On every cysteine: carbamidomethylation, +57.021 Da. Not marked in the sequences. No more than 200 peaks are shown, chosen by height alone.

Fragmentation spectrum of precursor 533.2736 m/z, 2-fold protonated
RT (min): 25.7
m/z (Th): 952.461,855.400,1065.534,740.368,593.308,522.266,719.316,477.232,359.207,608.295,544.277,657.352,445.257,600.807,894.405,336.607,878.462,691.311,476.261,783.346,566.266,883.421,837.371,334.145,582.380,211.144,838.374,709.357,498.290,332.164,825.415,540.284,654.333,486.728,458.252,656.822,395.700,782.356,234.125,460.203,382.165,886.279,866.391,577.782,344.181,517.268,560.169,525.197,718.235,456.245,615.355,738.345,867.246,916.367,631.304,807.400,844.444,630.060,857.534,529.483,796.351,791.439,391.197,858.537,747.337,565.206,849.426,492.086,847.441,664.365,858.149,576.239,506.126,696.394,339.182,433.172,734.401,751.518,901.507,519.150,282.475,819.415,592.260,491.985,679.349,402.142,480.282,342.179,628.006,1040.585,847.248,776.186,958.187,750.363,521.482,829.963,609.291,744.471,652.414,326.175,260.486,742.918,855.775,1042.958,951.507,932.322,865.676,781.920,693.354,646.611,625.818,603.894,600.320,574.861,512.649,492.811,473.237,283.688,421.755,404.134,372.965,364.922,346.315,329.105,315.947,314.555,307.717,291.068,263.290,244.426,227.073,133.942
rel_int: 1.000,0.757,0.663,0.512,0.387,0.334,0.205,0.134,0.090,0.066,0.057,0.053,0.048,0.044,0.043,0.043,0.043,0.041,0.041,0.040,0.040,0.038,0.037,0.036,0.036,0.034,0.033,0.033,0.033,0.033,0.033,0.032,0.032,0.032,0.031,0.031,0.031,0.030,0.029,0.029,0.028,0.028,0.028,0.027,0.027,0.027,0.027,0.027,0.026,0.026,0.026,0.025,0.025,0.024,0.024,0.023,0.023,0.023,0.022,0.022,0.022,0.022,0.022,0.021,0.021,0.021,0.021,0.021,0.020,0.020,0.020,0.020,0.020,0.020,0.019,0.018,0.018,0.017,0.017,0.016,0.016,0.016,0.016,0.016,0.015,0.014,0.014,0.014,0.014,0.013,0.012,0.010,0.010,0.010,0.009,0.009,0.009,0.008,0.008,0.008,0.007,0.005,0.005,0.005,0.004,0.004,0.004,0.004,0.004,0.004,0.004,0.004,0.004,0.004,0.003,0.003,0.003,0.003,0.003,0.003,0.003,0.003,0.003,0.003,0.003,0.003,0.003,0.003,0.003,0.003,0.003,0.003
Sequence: LPDFAYPSR
P(correct): 0.99
PTMs: none
Chemical formula: C50H72N12O14
Theoretical neutral mass: 1064.5291 Da
Mass error: +3.3 ppm
Intensity explained: 60%
Bond coverage: 6 of 8
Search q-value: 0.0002
Neutral mass: 1064.533 Da
Stretches of unproven order: P7-R9
Annotation: b(2) (211.144), b(3) (326.175), y(3)-NH3 (342.179), y(3) (359.207), b(4) (473.237), y(4) (522.266), b(5) (544.277), y(5) (593.308), internal PDFAYP (691.311), y(6) (740.368), y(7) (855.400), y(8) (952.461), parent (1065.534)

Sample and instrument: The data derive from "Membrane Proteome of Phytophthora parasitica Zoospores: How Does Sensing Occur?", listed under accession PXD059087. Taxonomy: Phytophthora nicotianae. Experimental condition: material: zoospore flagella membrane fraction; time: zoospore stage; medium: V8 liquid medium, then 2% water agar for 7 days, zoospores released in water; extract: membrane-enriched (Mem-PER), SDS-PAGE gel band in-gel tryptic digest. The protease used was trypsin. Acquisition was done on timsTOF Pro.